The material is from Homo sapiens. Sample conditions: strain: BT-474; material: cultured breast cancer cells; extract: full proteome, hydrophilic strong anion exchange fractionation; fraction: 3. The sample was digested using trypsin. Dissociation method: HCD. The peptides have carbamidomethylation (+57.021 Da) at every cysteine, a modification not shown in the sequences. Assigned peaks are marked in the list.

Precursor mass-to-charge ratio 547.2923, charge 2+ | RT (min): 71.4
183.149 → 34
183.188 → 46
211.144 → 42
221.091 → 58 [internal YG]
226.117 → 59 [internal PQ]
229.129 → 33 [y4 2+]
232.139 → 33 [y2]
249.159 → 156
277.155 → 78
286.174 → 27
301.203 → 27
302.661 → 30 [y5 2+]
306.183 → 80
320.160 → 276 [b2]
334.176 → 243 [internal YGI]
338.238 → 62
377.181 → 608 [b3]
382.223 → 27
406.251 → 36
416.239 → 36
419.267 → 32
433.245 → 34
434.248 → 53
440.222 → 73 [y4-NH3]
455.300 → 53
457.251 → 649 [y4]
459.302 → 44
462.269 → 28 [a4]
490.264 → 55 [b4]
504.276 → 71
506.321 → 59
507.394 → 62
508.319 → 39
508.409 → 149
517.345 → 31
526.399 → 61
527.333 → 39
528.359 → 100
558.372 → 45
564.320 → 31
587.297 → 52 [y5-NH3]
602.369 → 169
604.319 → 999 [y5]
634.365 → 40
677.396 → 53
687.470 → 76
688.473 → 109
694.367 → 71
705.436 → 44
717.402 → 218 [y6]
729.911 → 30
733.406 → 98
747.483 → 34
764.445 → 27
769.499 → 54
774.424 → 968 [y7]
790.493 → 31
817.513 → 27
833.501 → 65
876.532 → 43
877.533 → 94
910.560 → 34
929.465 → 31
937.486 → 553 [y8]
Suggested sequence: [Carbamyl]-LYGIFPQGR (confidence 0.99)
Formula: C51H76N14O13
Calculated monoisotopic mass: 1092.5716 Da
Share of listed intensity explained: 65%
Bond coverage: 6 of 8
From protein: Choline kinase alpha (CHKA, P35790)
Organism: Homo sapiens
Observed mass: 1092.570 Da
Residues the ladder does not order: P6-Q7, G8-R9